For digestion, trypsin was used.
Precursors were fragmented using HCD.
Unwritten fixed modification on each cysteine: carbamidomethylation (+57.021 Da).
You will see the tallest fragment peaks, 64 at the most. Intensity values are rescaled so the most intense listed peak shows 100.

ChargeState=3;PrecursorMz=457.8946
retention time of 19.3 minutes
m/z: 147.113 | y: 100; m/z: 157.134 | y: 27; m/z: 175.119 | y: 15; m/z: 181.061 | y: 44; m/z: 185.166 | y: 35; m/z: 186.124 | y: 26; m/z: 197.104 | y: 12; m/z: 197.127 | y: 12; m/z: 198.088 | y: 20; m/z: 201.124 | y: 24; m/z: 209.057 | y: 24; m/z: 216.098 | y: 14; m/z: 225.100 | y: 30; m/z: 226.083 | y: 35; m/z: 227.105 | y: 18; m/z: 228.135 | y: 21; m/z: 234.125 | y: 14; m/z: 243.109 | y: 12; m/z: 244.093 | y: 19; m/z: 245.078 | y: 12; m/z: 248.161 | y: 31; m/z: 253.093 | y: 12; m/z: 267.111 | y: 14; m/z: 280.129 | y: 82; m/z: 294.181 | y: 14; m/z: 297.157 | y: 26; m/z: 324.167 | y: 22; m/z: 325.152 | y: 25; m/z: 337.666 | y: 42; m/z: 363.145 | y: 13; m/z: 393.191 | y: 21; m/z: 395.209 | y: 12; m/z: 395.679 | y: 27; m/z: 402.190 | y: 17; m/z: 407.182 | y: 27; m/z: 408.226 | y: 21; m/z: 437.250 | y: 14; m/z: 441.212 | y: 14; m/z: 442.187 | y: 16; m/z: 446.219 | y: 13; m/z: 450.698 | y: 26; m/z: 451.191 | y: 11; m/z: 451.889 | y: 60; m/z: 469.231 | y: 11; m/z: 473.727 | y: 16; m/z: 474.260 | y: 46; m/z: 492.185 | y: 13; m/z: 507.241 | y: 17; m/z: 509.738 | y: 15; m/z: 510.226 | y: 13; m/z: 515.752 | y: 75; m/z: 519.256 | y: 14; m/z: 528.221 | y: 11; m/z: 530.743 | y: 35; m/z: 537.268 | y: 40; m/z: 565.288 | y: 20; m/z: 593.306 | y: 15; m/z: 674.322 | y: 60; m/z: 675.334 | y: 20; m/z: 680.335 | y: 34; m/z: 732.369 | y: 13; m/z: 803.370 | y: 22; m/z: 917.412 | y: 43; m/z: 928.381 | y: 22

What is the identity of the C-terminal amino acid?
Lysine, K.

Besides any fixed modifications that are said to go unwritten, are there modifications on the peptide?
No reportable modification.

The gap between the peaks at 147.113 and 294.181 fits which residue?
Observed 147.068, residue mass 147.068, matched to phenylalanine (F).

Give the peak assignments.
147.113 is y1 | 294.181 is y2 | 408.226 is y3 | 537.268 is y4 | 674.322 is y5 | 337.666 is y5 2+ | 803.370 is y6 | 402.190 is y6 2+ | 917.412 is y7 | 515.752 is y8 2+ | 565.288 is y9 2+ | 243.109 is b2 | 519.256 is y4-H2O | 450.698 is y7-NH3 2+ | 507.241 is y8-NH3 2+ | 225.100 is b2-H2O | 226.083 is b2-NH3 | 324.167 is b3-H2O | 325.152 is b3-NH3 | 437.250 is b4-H2O | 680.335 is b6-H2O | 473.727 is b8-H2O 2+ | 530.743 is b9-H2O 2+ | 451.889 is p-H2O 3+ | 216.098 is internal NE-CO | 228.135 is internal LN | 244.093 is internal NE | 267.111 is internal EH | 528.221 is internal HENF

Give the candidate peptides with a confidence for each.
1. QNVLNEHENFK [0.99]

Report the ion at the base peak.
m/z 147.113 is assigned as y1, that is, the last residue (K), charge 1+.

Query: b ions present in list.
b2.